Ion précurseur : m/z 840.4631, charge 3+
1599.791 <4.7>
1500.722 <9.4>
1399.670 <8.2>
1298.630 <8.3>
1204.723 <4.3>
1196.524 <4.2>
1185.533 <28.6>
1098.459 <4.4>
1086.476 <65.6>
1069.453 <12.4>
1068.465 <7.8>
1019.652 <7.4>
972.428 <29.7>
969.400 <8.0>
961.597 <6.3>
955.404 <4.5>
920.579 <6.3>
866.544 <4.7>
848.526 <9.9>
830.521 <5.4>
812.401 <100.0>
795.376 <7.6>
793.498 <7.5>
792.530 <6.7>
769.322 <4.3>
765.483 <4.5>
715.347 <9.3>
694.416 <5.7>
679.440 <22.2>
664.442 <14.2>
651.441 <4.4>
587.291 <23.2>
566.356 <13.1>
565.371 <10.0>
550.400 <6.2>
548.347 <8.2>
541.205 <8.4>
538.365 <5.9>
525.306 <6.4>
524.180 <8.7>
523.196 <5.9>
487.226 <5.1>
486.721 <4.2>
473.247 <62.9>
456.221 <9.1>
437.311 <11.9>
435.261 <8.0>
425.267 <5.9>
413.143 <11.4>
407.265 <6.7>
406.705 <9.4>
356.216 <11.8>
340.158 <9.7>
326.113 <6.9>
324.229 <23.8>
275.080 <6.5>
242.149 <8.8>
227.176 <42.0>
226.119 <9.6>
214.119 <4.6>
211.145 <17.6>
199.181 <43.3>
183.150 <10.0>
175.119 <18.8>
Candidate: LLEPLIIQVTTLVNC[Carbamidomethyl]PQNPSNR
Confidence in the match: firm, 99%
Alternative assignments: none in contention
Elemental formula: C110H187N31O34S | Precursor mass error: +3.9 ppm | Explained intensity: 83% | Backbone bonds with an ion: 17 of 21 | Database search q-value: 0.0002 | Observed mass: 2518.367 Da
Assigned peaks: 175.12 [y(1) +R] | 473.25 [y(4) +PSN] | 587.29 [y(5) +N] | 715.35 [y(6) +Q] | 812.40 [y(7) +P] | 406.71 [y(7)^2] | 972.43 [y(8) +C[Carbamidomethyl]] | 486.72 [y(8)^2] | 1086.48 [y(9) +N] | 1185.53 [y(10) +V] | 1298.63 [y(11) +L] | 1399.67 [y(12) +T] | 1500.72 [y(13) +T] | 1599.79 [y(14) +V] | 227.18 [b(2) +LL] | 356.22 [b(3) +E] | 566.36 [b(5) +PL] | 679.44 [b(6) +I] | 792.53 [b(7) +I] | 920.58 [b(8) +Q] | 1019.65 [b(9) +V] | 456.22 [y(4)-NH3] | 795.38 [y(7)-NH3] | 955.40 [y(8)-NH3] | 1068.47 [y(9)-H2O] | 1069.45 [y(9)-NH3] | 435.26 [b(4)-H2O] | 548.35 [b(5)-H2O] | 1204.72 [b(11)-NH3] | 199.18 [a(2)] | 651.44 [a(6)] | 183.15 [internal PL-CO] | 211.15 [internal PL] | 214.12 [internal VN] | 226.12 [internal PQ] | 242.15 [internal IQ] | 275.08 [internal NC[Carbamidomethyl]] | 324.23 [internal PLI] | 437.31 [internal PLII] | 565.37 [internal PLIIQ] | 664.44 [internal PLIIQV] | 487.23 [y(8)^2 M+1]

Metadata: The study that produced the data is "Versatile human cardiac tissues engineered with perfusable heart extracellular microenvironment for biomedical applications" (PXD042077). Sample source (organism): Sus scrofa domesticus. Sample details: material: decellularized heart extracellular matrix hydrogel. Enzymatic digestion was performed using trypsin. Data were collected with HCD fragmentation on Q Exactive HF.